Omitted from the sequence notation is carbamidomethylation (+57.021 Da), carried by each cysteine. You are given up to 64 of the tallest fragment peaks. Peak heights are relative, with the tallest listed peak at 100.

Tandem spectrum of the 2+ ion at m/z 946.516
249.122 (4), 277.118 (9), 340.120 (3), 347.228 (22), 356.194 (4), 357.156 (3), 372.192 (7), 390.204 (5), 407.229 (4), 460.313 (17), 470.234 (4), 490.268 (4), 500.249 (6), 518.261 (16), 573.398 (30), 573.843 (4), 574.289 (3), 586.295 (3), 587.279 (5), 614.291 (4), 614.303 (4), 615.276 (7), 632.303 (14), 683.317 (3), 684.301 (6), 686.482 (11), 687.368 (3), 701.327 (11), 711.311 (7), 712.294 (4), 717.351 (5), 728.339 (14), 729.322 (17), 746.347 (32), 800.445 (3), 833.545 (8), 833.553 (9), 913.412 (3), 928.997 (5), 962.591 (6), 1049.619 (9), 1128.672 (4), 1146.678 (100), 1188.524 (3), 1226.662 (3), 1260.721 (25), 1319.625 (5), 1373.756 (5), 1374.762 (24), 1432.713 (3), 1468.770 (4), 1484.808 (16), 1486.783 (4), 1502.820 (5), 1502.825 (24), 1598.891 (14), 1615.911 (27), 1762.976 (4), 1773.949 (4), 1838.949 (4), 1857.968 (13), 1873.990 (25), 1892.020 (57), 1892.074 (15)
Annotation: 347.228: y3, 460.313: y4, 573.398: y5, 686.482: y6, 833.553: y7, 962.591: y8, 1049.619: y9, 1146.678: y10, 573.843: y10^2, 1260.721: y11, 1374.762: y12, 1502.820: y13, 1615.911: y14, 1762.976: y15, 277.118: b2, 390.204: b3, 518.261: b4, 632.303: b5, 746.347: b6, 1319.625: b11, 1432.713: b12, 1128.672: y10-H2O, 1484.808: y13-H2O, 1598.891: y14-NH3, 372.192: b3-H2O, 500.249: b4-H2O, 614.291: b5-H2O, 615.276: b5-NH3, 728.339: b6-H2O, 729.322: b6-NH3, 913.412: b8-NH3, 1188.524: b10-H2O, 249.122: a2, 490.268: a4, 1892.020: prec, 356.194: int. LQN, 470.234: int. LQNN, 574.289: int. PSEFI, 687.368: int. PSEFIL
Call: EFLQNNPSEFILLSIK (prob. 0.99)
Mods: none
Elemental formula: C88H138N20O26
Matched intensity: 76%
Bond coverage: 13 of 15
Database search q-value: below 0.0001
Neutral mass: 1891.017 Da

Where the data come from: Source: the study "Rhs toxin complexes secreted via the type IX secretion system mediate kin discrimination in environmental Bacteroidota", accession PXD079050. The analysed material came from Chryseobacterium nematophagum. Recorded for this sample: material: culture supernatant (secreted proteins); genotype: wild type; time: overnight culture; extract: TCA precipitation. Proteins were digested with trypsin. The instrument in this experiment was timsTOF HT.